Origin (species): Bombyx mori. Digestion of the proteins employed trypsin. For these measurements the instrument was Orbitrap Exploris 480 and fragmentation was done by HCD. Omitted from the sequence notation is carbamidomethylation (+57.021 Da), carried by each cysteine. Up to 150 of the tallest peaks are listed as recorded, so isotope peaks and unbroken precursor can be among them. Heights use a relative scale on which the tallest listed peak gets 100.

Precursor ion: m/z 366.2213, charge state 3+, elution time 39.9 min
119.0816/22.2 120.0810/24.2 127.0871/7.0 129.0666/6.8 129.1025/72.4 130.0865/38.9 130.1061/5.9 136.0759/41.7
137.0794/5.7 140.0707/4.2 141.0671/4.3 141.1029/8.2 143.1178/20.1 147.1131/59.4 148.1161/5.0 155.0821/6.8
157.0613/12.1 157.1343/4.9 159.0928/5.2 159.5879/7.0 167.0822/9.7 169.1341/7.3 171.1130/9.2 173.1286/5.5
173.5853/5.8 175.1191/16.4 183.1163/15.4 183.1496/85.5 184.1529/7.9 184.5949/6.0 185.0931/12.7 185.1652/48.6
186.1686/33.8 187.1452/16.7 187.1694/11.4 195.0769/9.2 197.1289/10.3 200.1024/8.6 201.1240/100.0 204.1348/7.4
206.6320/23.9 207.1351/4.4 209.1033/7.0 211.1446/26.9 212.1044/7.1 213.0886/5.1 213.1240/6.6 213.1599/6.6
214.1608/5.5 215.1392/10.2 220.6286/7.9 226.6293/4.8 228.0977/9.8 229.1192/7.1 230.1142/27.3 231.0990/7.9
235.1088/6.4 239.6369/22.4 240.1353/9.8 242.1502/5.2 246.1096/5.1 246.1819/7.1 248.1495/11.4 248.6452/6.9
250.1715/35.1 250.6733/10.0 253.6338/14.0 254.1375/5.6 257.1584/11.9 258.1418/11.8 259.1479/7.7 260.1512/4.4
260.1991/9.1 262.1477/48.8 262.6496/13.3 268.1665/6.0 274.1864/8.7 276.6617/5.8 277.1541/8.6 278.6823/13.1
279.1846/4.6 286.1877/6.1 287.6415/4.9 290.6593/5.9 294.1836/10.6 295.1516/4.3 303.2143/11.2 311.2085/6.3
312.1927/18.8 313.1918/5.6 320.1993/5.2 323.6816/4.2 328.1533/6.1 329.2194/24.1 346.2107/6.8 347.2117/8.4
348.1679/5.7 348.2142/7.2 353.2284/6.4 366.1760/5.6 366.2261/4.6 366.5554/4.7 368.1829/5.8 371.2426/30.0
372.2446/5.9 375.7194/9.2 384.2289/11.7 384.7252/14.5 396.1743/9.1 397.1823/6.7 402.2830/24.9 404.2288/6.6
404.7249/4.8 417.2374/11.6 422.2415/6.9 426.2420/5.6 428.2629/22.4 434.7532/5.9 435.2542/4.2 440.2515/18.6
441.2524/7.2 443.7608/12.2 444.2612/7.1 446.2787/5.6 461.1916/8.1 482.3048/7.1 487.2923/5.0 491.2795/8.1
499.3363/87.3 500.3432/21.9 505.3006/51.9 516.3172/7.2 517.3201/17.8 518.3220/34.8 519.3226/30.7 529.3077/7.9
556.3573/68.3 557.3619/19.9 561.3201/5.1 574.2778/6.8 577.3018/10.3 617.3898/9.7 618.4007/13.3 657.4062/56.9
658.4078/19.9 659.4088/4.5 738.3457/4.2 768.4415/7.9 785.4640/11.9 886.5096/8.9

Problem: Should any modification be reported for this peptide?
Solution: Negative.

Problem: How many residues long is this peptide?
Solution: Number of residues: 10.

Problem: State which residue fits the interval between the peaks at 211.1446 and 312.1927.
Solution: gap=101.0481; residue=threonine (T); residue mass=101.0477

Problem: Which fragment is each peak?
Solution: y(1) (147.1131), y(2) (303.2143), y(3) (402.2830), y(4) (499.3363), y(4) 2+ (250.1715), y(5) (556.3573), y(5) 2+ (278.6823), y(6) (657.4062), y(7) (785.4640), y(8) (886.5096), y(8) 2+ (443.7608), b(2) (211.1446), b(3) (312.1927), b(4) (440.2515), y(1)-H2O (129.1025), y(1)-NH3 (130.0865), y(2)-NH3 (286.1877), y(4)-NH3 (482.3048), y(6)-H2O 2+ (320.1993), y(7)-NH3 (768.4415), y(7)-H2O 2+ (384.2289), y(7)-NH3 2+ (384.7252), y(8)-H2O 2+ (434.7532), b(3)-H2O (294.1836), b(4)-H2O (422.2415), a(2) (183.1496), internal PVR (353.2284), y(1)-H2O M+1 (130.1061), y(1) M+1 (148.1161), a(2) M+1 (184.1529), y(4) 2+ M+1 (250.6733), y(5) 2+ M+1 (279.1846), y(8)-H2O 2+ M+1 (435.2542), b(4) M+1 (441.2524), y(8) 2+ M+1 (444.2612), y(4) M+1 (500.3432), y(5) M+1 (557.3619), y(6) M+1 (658.4078), y(6) M+2 (659.4088)

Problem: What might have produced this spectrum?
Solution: PITQTGPVRK
Confidence: firm
Other candidates: nothing close